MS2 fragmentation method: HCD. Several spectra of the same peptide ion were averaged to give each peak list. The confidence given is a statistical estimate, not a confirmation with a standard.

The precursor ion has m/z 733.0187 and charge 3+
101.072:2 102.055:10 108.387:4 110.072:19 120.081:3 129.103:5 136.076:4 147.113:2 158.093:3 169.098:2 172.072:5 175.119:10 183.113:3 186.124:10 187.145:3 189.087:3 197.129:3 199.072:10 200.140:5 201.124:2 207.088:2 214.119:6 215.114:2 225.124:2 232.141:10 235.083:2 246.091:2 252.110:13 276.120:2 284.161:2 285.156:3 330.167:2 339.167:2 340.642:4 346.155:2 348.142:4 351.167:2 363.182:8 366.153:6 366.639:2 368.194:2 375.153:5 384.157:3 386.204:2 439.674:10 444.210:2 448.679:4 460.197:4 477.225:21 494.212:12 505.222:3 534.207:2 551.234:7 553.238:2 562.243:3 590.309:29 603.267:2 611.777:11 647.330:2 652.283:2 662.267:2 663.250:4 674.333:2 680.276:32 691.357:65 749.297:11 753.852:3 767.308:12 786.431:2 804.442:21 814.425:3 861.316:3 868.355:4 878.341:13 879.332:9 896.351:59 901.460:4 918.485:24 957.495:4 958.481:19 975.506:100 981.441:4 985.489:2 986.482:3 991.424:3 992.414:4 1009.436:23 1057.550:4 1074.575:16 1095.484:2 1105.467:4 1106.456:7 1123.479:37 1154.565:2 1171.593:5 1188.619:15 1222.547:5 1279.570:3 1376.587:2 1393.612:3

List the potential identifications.
- HNNQGESELNVGNLTLNMGR (firm, 99%)

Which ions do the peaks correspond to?
101.07 Imm-Q | 102.06 Imm-E | 110.07 Imm-H | 158.09 y1-NH3 | 172.07 int GN | 175.12 y1 | 186.12 int NV-CO | 214.12 int NV | 215.11 y2-NH3 | 232.14 y2 | 235.08 b2-NH3 | 246.09 int NM | 252.11 b2 | 276.12 b5 2+ | 285.16 int GNL | 330.17 int SEL | 340.64 b6 2+ | 346.16 y3-NH3 | 348.14 b3-H2O | 363.18 y3 | 366.15 b3 | 375.15 b7-H2O 2+ | 384.16 b7 2+ | 386.20 int GNLT | 439.67 b8-H2O 2+ | 444.21 int SELN | 448.68 b8 2+ | 460.20 y4-NH3 | 477.23 y4 | 494.21 b4 | 505.22 b9 2+ | 534.21 b5-NH3 | 551.23 b5 | 553.24 b10-H2O 2+ | 562.24 b10 2+ | 590.31 y5 | 603.27 b11-NH3 2+ | 611.78 b11 2+ | 652.28 a6 | 662.27 b6-H2O | 663.25 b6-NH3 | 674.33 y6-NH3 | 680.28 b6 | 691.36 y6 | 749.30 b7-H2O | 753.85 b14 2+ | 767.31 b7 | 786.43 y7-H2O | 804.44 y7 | 868.36 a8 | 878.34 b8-H2O | 879.33 b8-NH3 | 896.35 b8 | 901.46 y8-NH3 | 918.49 y8 | 957.50 y9-H2O | 958.48 y9-NH3 | 975.51 y9 | 981.44 a9 | 991.42 b9-H2O | 992.41 b9-NH3 | 1009.44 b9 | 1057.55 y10-NH3 | 1074.58 y10 | 1095.48 a10 | 1105.47 b10-H2O | 1106.46 b10-NH3 | 1123.48 b10 | 1171.59 y11-NH3 | 1188.62 y11 | 1222.55 b11 | 1279.57 b12 | 1376.59 b13-NH3 | 1393.61 b13

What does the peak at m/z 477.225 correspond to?
That peak, m/z 477.225, is y4: the last 4 residues (NMGR), charge 1+.

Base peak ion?
The identity of the m/z 975.506 peak is y9: the last 9 residues (GNLTLNMGR), charge 1+.